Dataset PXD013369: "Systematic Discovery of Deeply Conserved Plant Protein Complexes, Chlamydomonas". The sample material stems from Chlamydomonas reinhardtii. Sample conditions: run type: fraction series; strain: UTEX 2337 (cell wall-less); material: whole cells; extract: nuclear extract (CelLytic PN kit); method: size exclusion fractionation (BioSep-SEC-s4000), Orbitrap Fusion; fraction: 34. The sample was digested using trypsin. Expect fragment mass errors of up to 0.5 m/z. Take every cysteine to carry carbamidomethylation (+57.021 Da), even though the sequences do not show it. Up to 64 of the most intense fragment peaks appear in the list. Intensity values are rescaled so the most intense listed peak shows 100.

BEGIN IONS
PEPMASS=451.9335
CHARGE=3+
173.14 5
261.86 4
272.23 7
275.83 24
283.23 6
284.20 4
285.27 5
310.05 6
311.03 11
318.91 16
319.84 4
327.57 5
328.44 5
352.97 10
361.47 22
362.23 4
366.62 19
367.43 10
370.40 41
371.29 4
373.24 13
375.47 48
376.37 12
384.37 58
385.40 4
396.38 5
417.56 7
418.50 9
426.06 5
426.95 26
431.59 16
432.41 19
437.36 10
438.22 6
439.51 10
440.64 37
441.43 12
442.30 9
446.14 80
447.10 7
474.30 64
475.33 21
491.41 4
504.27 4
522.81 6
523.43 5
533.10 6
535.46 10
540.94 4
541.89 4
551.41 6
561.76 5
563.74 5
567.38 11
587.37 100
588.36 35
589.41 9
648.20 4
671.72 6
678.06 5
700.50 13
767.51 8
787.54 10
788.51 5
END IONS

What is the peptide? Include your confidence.
RKPGQSIITTPR
P(correct): 0.99

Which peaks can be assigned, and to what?
- 272.23: y2
- 285.27: b2
- 318.91: b6-H2O^2+
- 373.24: y3
- 375.47: b7-H2O^2+
- 384.37: b7^2+
- 440.64: b8^2+
- 446.14: precursor-H2O^3+
- 474.30: y4
- 475.33: y4 13C
- 491.41: b9^2+
- 535.46: y10^2+
- 567.38: b5
- 587.37: y5
- 588.36: y5 13C
- 700.50: y6
- 767.51: b7
- 787.54: y7
- 788.51: y7 13C

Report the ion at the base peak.
The identity of the m/z 587.37 peak is y5: the last 5 residues (ITTPR), charge 1+.

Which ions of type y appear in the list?
y2, y3, y4, y5, y6, y7 and y10.